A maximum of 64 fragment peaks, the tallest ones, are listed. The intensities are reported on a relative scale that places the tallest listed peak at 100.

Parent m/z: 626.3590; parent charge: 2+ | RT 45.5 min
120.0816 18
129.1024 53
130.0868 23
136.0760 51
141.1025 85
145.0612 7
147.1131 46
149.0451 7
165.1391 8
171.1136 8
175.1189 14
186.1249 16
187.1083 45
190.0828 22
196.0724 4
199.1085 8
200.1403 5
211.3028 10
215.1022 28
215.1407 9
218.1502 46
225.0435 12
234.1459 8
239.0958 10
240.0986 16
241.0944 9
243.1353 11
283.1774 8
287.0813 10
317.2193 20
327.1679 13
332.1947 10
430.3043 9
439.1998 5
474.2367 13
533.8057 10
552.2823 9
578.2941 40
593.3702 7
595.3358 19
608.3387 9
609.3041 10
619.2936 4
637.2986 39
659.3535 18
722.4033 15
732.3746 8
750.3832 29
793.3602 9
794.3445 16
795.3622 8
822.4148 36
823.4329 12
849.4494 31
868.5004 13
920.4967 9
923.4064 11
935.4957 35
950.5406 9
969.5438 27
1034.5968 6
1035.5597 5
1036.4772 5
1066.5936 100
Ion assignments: 147.11 = y1 +K | 218.15 = y2 +A | 317.22 = y3 +V | 430.30 = y4 +I | 593.37 = y5 +Y | 868.50 = y8 +GAF | 969.54 = y9 +T | 1066.59 = y10 +P | 533.81 = y10++ | 283.18 = b2 +K[Carbamidomethyl]P | 659.35 = b6 | 822.41 = b7 +Y | 935.50 = b8 +I | 129.10 = y1-H2O | 130.09 = y1-NH3 | 200.14 = y2-H2O | 327.17 = internal PTGA | 439.20 = internal GAFY | 474.24 = internal PTGAF | 637.30 = internal PTGAFY | 120.08 = imm F | 136.08 = imm Y
Ranking:
1) K[Carbamidomethyl]PTGAFYIVAK, probability 60%
2) [Carbamidomethyl]-KPTGAFYIVAK, probability 30%
Positional isomers that this scan does not fully resolve.
Protein: Aminotransferase (aspB, Q18BK6)

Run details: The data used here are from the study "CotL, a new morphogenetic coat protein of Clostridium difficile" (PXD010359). The biological source of the sample is Clostridioides difficile 630. Cleaved with trypsin. Instrument and fragmentation method: Q Exactive HF, HCD.